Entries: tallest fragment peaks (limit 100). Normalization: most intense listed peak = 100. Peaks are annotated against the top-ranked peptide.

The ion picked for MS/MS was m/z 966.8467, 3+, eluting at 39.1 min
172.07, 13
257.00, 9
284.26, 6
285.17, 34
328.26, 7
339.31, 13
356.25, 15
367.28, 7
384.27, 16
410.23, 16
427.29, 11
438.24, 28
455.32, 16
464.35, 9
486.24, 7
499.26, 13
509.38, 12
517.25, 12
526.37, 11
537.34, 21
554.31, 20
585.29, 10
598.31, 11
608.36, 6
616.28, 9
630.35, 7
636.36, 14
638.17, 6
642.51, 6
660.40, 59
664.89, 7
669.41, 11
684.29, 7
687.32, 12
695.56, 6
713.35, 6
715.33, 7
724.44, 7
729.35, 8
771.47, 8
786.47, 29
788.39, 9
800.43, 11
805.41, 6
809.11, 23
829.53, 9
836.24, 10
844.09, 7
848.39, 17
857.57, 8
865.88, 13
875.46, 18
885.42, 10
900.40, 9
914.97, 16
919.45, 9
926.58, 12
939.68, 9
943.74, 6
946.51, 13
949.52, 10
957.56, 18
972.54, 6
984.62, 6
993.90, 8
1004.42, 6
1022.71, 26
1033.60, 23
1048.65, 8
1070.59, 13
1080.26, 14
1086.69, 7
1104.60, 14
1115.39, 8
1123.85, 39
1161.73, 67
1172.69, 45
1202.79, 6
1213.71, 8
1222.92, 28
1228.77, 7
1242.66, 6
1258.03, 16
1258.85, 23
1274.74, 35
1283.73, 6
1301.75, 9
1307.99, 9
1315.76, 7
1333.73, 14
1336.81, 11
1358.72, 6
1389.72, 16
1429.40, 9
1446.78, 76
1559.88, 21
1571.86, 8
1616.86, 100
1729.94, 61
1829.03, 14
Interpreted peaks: b2 (172.07) | b3 (285.17) | a4 (356.25) | b4-NH3 (367.28) | b4 (384.27) | a5 (427.29) | b5-NH3 or y8++ (438.24) | b5 (455.32) | y4 (464.35) | y10++ (517.25) | a6 (526.37) | b6-NH3 (537.34) | b6 (554.31) | b7-NH3 (636.36) | y13++ (638.17) | y6 (660.40) | y14++ (695.56) | y7 (788.39) | y17++ (809.11) | y8 (875.46) | y19++ (914.97) | y9 (946.51) | y22++ (1022.71) | y10 (1033.60) | b12 (1070.59) | y23++ (1080.26) | y11-H2O (1086.69) | y11 (1104.60) | y24++ (1123.85) | y12 (1161.73) | y25++ (1172.69) | y26-H2O++ (1213.71) | y26++ (1222.92) | y27++ (1258.03) | y13 (1274.74) | b28++ (1283.73) | y28++ (1307.99) | y14 (1389.72) | y15 (1446.78) | y16 (1559.88) | y17 (1616.86) | y18 (1729.94) | y19 (1829.03)
First choice: GNLVAVVSN(deam)GSAVLGLGDIGASASKPVMEGK
Probability: 95%
PTMs: deamidation on N9 | Monoisotopic mass: 2897.5168 Da | Error: +0.5 ppm | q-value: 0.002 | Neutral mass: 2897.518 Da | Order not shown by the fragments: G1-N2, G10-A12, P26-V27, E29-K31

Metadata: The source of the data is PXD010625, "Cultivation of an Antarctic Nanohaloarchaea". Recorded for this sample: run type: fraction series; organism: Candidatus Nanohaloarchaeum antarcticus with Halorubrum lacusprofundi (enrichment co-culture); material: cells (whole cell protein extract); extract: SDS-PAGE gel slice, in-gel trypsin digest; fraction: gel slice 95-175 kDa. The peptides come from proteins digested with trypsin. Instrument = Orbitrap Fusion Lumos. MS2 resolution: low (0.5 m/z tolerance).